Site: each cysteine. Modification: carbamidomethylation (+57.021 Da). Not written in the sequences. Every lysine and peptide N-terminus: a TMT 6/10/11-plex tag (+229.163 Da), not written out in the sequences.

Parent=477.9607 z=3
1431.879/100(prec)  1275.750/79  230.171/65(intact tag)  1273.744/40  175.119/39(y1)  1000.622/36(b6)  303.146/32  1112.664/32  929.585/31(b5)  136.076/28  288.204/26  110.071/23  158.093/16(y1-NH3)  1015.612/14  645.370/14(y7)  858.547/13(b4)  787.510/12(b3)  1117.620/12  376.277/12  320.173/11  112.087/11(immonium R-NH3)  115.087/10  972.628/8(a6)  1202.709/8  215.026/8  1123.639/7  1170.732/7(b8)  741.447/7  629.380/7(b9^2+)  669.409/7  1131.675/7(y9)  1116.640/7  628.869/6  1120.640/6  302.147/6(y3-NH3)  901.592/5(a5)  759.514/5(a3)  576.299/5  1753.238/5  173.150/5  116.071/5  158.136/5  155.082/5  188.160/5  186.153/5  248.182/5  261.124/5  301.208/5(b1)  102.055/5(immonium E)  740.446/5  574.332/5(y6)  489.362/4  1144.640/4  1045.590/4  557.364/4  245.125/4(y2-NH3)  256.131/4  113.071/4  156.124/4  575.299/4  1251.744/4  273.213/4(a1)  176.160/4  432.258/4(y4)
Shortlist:
#1 AKEAAALGSR, high
Modifications: only the fixed ones
Elemental formula: C56[13C]8H112N16[15N]2O18
Calculated monoisotopic mass: 1430.8611 Da
Mass error: -0.6 ppm
Intensity explained: 46%
Backbone bonds with an ion: 7 of 9
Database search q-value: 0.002
Source protein: V-type proton ATPase subunit G 1 (ATP6V1G1, O75348)
Protein positions: 57-66
Protein's organism: Homo sapiens
Observed mass: 1430.860 Da
Stretches of unproven order: K2-E3, L7-G8

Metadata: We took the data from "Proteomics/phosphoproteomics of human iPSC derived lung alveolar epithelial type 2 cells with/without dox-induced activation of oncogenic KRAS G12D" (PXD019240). The sample material stems from Homo sapiens. Conditions of this sample: strain: iPSC line with NKX2-1 GFP and SFTPC tdTomato reporters; material: iPSC-derived alveolar epithelial type 2 cells; genotype: doxycycline-inducible KRAS G12D in AAVS1; extract: whole proteome; tmt mix: doxycycline vs vehicle. Digested with trypsin. Spectra were acquired on Q Exactive HF-X. Note that fragments of known charge are reported as if singly charged.